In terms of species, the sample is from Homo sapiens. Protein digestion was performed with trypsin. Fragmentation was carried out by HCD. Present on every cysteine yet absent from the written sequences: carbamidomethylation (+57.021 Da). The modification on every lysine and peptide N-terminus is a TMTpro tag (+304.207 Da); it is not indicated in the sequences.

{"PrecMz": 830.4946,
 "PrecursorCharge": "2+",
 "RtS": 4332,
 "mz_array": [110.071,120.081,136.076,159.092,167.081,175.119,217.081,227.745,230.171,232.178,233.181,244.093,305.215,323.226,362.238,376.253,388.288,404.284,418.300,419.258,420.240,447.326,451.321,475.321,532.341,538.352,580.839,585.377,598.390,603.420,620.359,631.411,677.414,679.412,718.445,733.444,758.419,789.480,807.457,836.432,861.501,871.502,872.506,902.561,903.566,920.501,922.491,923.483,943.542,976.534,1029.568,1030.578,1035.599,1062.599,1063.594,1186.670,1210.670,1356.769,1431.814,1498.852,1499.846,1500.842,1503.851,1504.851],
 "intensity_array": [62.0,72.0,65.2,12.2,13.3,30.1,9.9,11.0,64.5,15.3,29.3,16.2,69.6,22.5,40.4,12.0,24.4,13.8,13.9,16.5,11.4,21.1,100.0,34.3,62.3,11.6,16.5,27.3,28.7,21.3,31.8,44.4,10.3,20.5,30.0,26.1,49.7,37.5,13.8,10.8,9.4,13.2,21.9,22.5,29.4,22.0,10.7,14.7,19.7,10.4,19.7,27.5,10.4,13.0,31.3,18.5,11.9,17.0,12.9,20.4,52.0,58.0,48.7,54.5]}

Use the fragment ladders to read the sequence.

Precursor m/z = 830.4946, charge = 2+, neutral mass = 1658.975 Da.

Beginning at water plus a proton (19.018), read the y ions from the C-terminus:
y1 451.321: +432.303 = K(+304.21)
y2 598.390: +147.069 = F
y3 758.419: +160.029 = C(+57.02)
y4 871.502: +113.083 = L/I
y6 1029.568: +158.066 = a gap that may be A + S, or G + T (this step gives no order)
Interval from the last y ion to the full peptide (MH+): 630.41 = an unread stretch

Reading from the N-terminal end, the b series starts at a proton (1.007):
b1 362.238: +361.231 = G with the terminal +304.21
b2 475.321: +113.083 = L/I
b3 532.341: +57.020 = G
b4 631.411: +99.070 = V
b5 718.445: +87.034 = S
b6 789.480: +71.035 = A
b7 902.561: +113.081 = L/I
b8 1062.599: +160.038 = C(+57.02)
Spacing between the final b ion and MH+ minus water: 579.37 = a gap that may be F + K(+304.21) (this step gives no order)

The peptide assignment is GLGVSALCFK, for which the calculated mass is 1658.967 Da. Telling L from I takes more than these masses.

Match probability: 99%
Marked peaks: 120.081 -> immonium F, 305.215 -> tag ion, 362.238 -> b1, 447.326 -> a2, 451.321 -> y1, 475.321 -> b2, 532.341 -> b3, 598.390 -> y2, 603.420 -> a4, 631.411 -> b4, 718.445 -> b5, 758.419 -> y3, 789.480 -> b6, 871.502 -> y4, 902.561 -> b7, 1029.568 -> y6, 1062.599 -> b8